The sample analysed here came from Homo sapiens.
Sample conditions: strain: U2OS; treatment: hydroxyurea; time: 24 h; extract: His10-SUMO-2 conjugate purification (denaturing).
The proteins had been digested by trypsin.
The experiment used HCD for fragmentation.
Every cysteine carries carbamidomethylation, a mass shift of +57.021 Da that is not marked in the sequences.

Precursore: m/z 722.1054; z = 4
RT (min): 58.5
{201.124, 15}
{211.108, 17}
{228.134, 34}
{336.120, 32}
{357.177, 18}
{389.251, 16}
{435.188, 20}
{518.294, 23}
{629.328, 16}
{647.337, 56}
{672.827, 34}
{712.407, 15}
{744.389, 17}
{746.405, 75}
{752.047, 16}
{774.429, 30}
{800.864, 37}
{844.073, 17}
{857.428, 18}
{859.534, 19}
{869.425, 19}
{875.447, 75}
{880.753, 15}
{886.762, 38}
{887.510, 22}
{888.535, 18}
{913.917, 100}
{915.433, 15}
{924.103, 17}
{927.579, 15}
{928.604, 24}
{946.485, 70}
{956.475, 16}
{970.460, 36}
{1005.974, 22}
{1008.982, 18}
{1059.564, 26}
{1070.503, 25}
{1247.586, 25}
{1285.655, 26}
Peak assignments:
- b15++, 913.92
- y7+, 875.45
- y6+, 746.41
- y8+, 946.49
- y5+, 647.34
- y22+++, 886.76
- b13++, 800.86
- b16++, 970.46
- b2+, 228.13
- y9+, 1059.56
- y11+, 1285.66
- b18++, 1070.50
- y4+, 518.29
- b17++, 1005.97
- b7+, 869.43
- b3+, 357.18
- y7-H2O+, 857.43
- b2-NH3+, 211.11
- y5-H2O+, 629.33
- y3+, 389.25
Top candidate: VQEFEHVNGRWSMPELAEVEENKK
Estimated probability: 90%
Runners-up: none
PTMs: none
Molecular formula: C126H193N35O41S
Calculated mass: 2884.3814 Da
Error: +3.8 ppm
Matched intensity: 65%
Bond coverage: 11 of 23
Neutral mass: 2884.392 Da
Order taken from the database: V1-Q2, F4-V7, N8-M13, P14-E15, N22-K24